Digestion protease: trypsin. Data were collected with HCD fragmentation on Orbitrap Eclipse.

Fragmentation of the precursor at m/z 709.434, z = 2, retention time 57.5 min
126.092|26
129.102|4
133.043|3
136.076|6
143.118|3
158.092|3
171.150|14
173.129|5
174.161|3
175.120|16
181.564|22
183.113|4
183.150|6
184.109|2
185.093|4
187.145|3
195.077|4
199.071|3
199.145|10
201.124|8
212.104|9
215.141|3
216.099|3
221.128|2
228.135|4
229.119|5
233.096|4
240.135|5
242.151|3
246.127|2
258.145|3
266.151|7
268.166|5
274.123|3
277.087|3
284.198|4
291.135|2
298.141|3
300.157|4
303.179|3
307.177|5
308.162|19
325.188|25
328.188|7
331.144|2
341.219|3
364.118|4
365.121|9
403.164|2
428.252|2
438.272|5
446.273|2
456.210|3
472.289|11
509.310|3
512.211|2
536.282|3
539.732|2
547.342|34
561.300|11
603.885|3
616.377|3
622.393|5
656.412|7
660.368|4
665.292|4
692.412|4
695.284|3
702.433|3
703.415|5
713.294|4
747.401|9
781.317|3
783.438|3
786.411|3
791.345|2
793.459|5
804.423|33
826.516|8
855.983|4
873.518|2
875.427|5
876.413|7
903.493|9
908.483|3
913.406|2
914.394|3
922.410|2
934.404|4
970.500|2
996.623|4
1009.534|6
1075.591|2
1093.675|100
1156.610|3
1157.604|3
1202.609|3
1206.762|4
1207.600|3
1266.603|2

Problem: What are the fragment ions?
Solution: 126.092 -> immonium K(ac)-NH3, 143.118 -> immonium K(ac), 158.092 -> y1-NH3, 175.120 -> y1, 184.109 -> a2, 195.077 -> b2-NH3, 212.104 -> b2, 307.177 -> b3-H2O, 308.162 -> b3-NH3, 325.188 -> b3, 438.272 -> PK(ac)K(ac) internal, 472.289 -> y4, 509.310 -> PK(ac)K(ac)A internal, 547.342 -> y9^2, 603.885 -> y10^2, 622.393 -> PK(ac)K(ac)AI internal, 656.412 -> y6, 826.516 -> y7, 996.623 -> y8, 1093.675 -> y9, 1206.762 -> y10

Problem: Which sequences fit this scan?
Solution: NPIPK(ac)K(ac)AIPSIR - 90%

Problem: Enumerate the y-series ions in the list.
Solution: y1, y4, y6, y7, y8, y9 and y10.

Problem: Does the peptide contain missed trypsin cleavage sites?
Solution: Count: 0.